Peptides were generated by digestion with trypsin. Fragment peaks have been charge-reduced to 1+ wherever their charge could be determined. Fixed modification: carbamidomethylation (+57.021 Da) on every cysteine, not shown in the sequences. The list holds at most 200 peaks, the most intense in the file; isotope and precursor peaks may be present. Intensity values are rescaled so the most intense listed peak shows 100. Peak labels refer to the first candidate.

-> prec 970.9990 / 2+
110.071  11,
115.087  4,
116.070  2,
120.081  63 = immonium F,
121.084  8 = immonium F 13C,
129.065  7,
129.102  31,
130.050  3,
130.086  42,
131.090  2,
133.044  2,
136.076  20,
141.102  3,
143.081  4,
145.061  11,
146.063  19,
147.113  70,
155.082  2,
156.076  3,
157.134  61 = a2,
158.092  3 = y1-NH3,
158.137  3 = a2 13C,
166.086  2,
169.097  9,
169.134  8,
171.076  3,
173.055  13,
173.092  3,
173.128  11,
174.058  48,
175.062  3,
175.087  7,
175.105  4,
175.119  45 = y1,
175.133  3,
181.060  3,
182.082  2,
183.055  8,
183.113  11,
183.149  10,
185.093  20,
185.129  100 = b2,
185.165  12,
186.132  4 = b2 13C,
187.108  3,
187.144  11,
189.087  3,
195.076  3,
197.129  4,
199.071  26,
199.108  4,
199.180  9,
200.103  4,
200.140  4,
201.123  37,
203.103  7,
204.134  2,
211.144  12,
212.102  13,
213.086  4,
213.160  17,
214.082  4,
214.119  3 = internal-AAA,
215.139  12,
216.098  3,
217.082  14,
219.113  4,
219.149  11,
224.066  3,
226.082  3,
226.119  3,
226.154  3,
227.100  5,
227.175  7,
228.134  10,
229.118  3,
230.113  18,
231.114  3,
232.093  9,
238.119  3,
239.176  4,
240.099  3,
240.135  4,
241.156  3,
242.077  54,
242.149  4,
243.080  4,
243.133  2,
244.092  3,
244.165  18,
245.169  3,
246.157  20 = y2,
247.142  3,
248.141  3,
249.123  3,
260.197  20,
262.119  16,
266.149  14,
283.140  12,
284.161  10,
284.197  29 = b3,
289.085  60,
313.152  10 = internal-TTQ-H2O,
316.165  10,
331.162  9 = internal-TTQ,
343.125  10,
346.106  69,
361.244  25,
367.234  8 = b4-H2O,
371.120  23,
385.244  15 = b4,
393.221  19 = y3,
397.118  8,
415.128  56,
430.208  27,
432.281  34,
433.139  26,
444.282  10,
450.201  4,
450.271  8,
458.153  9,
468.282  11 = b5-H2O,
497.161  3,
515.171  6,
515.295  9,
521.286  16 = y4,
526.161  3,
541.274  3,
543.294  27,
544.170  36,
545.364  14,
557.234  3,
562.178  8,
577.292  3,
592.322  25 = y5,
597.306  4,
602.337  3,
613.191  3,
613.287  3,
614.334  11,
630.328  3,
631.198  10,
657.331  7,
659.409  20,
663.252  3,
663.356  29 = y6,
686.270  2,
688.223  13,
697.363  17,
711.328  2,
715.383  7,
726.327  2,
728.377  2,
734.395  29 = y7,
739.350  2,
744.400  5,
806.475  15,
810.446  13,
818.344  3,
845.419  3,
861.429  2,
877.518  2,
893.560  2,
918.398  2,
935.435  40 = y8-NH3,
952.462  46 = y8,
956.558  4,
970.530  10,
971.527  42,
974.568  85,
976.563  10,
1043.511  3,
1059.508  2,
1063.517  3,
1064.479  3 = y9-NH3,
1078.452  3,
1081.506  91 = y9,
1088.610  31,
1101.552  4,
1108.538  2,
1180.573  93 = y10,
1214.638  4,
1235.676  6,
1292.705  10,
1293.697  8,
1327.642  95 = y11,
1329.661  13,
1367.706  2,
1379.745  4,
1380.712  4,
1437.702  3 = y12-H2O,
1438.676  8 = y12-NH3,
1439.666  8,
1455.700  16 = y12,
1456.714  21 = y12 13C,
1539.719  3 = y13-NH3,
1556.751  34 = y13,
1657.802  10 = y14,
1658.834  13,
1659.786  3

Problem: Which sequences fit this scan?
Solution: AIVTTQFVEW[Dioxidation]AAAQFAR (probable)